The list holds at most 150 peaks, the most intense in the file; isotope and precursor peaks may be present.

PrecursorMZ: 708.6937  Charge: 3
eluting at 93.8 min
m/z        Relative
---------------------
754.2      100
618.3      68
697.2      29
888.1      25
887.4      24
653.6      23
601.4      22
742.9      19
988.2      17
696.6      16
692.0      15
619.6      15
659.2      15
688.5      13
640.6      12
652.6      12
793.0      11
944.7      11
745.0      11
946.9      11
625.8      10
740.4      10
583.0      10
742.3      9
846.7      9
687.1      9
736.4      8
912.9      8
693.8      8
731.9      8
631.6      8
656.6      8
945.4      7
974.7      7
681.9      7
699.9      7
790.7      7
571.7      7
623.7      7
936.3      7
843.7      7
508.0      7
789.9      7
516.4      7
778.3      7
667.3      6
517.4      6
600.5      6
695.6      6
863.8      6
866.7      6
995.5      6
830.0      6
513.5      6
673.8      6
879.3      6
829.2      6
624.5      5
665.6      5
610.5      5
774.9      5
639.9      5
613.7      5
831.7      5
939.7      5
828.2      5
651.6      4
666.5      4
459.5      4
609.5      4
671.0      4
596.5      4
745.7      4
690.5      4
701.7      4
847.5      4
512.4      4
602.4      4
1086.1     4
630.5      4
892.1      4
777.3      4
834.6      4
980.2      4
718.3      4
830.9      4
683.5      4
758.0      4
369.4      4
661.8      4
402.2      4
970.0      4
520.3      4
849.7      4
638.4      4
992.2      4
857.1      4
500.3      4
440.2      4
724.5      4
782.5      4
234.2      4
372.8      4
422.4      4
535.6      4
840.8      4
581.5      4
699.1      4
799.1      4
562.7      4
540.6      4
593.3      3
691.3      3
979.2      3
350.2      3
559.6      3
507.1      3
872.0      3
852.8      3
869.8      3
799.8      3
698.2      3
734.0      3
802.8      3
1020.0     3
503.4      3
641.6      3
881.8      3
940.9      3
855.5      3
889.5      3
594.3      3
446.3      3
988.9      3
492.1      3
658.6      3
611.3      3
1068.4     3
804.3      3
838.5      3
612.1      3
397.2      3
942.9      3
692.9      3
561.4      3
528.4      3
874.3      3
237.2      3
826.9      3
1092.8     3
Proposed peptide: VDSILLTHIGDDNLPGINSM (very strong, 99%)
Molecular formula: C91H150N24O32S; Explained intensity: 31%; Bond coverage: 8 of 19; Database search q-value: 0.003; Protein: Microtubule-associated protein 1B (MAP1B, P46821); Position in protein: 304-323; Taxon: Homo sapiens; Residues whose order the peaks leave open: V1-T7, H8-D11, P15-I17
Fragment matches: 237.2 -> y2, 583.0 -> b11^2+, 618.3 -> y6, 640.6 -> b12^2+, 688.5 -> b13-H2O^2+, 692.0 -> y13^2+, 697.2 -> b13^2+, 742.3 -> b7 or y14^2+, 745.0 -> b14-H2O^2+, 754.2 -> b14^2+, 846.7 -> y16-H2O^2+, 887.4 -> b17^2+, 944.7 -> b18^2+, 988.2 -> b19^2+

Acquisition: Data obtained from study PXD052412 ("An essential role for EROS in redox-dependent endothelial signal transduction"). Sampled organism(s): Homo sapiens. Sample details: strain: HUVEC; material: cells. Protease for the digest: trypsin. Note that the data were acquired on LTQ Orbitrap Elite with CID fragmentation. Fragment m/z values are accurate only to about 0.5.